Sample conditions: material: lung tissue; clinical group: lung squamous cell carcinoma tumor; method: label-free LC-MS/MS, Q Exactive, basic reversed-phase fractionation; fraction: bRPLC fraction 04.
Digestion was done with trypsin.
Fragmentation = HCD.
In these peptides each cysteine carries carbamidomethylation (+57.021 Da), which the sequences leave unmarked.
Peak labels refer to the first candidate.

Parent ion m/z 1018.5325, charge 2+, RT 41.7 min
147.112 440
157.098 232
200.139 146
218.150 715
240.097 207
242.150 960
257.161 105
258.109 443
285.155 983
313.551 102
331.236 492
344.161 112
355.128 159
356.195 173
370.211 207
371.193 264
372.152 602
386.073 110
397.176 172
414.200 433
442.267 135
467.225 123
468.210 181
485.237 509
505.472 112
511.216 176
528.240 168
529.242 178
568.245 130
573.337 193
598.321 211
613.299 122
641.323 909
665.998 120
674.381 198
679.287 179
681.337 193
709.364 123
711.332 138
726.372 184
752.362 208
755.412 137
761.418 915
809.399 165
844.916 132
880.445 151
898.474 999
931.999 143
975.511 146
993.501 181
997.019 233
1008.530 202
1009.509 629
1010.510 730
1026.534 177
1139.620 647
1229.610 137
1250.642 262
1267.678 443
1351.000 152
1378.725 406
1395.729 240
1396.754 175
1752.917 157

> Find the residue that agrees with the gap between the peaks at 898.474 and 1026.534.
Subtraction gives 128.060, which matches the residue mass of glutamine (Q) (128.059).

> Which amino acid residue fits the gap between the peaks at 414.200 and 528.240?
Observed 114.040, residue mass 114.043, matched to asparagine (N).

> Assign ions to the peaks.
147.112 y1 +K, 218.150 y2 +A, 331.236 y3 +L, 573.337 y5 +NQ, 674.381 y6 +T, 761.418 y7 +S, 898.474 y8 +H, 1026.534 y9 +Q, 1139.620 y10 +L, 1267.678 y11 +Q, 1395.729 y12 +Q, 157.098 b1 +(+43.01)-L, 285.155 b2 +Q, 414.200 b3 +E, 528.240 b4 +N, 641.323 b5 +L, 1010.510 b8 +QQL, 200.139 y2-H2O, 442.267 y4-NH3, 1008.530 y9-H2O, 1250.642 y11-NH3, 1378.725 y12-NH3, 397.176 b3-NH3, 511.216 b4-NH3, 752.362 b6-NH3, 993.501 b8-NH3, 844.916 b14-NH3^2+, 257.161 a2, 1009.509 precursor-H2O^2+, 240.097 QE-H2O internal, 242.150 LQ internal, 258.109 QE internal, 356.195 NLQ internal, 370.211 LQQ internal, 372.152 QEN internal, 485.237 QENL internal

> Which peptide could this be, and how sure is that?
(+43.01)-LQENLQQLQHSTNQLAK [99%]

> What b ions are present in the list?
b1, b2, b3, b4, b5 and b8.

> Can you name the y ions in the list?
y1, y2, y3, y5, y6, y7, y8, y9, y10, y11 and y12.

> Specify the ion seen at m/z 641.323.
The ion b5 gives the peak at m/z 641.323; it corresponds to the first 5 residues (LQENL), charge 1+.

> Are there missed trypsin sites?
There are none.